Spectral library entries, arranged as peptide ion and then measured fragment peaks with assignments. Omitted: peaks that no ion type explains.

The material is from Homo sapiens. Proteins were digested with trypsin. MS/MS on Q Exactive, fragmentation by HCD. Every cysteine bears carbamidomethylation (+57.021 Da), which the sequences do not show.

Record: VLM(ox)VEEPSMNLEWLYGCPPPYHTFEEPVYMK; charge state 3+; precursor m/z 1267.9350
261.130 112 y2-NH3
360.199 741 b3
376.157 231 int(M(ox)VE)
441.215 214 y3
459.270 146 b4
489.233 129 int(EPVY)
588.309 178 b5
637.342 325 y5
653.354 160 b6-CH4SO
672.309 183 int(PSMNLE)
717.361 209 b6
766.385 105 y6
819.397 124 y13^2
1042.481 106 y8
1057.965 107 y17^2
1143.559 134 y9
1207.554 90 y19^2
1263.583 80 y10-NH3
1280.596 128 y10
1540.705 123 y12
1631.755 116 b27^2
1637.749 245 y13
1734.797 1000 y14
Chance of being right: 99%